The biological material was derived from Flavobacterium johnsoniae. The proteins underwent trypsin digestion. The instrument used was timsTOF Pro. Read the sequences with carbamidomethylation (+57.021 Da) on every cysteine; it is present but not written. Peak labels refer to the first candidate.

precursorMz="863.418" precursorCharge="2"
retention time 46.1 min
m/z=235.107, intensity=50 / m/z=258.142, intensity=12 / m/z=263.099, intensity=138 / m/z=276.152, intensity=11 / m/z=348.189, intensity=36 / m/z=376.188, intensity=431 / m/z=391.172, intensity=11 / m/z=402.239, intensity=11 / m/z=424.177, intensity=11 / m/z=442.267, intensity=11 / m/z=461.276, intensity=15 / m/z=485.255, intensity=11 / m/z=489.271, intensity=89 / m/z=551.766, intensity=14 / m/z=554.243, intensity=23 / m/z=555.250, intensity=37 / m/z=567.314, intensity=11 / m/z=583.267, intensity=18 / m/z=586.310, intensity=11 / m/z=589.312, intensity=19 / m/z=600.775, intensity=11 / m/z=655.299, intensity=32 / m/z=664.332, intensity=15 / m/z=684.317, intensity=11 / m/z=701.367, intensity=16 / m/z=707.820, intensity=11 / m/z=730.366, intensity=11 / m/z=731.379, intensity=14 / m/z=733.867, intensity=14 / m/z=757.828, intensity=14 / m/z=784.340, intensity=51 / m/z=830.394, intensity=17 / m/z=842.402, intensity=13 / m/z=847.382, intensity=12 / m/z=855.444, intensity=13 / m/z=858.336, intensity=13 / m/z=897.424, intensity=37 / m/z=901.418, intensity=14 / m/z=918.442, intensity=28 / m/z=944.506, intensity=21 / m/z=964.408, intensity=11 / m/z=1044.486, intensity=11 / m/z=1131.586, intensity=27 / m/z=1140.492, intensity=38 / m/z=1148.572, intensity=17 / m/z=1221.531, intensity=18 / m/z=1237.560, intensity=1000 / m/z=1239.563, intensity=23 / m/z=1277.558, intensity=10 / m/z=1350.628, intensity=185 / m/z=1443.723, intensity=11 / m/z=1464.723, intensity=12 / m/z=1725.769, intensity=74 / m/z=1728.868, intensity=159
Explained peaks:
ion	m/z
y2	276.152
y4	554.243
y5	655.299
y6	784.340
y7	897.424
y9	1140.492
y10	1237.560
y11	1350.628
b2	263.099
b3	376.188
b4	489.271
y2-18	258.142
a2	235.107
a3	348.189
a4	461.276
int(PNELET)	684.317
Interpretation: DFILPNELETYDEK
Posterior probability: 99%
Modifications: none
Monoisotopic mass: 1724.8145 Da
Matched intensity: 74%
Backbone bonds with an ion: 9 of 13
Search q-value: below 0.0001
Protein's organism: Flavobacterium johnsoniae
Residues whose order the peaks leave open: D1-F2, N6-E7, Y11-D12, E13-K14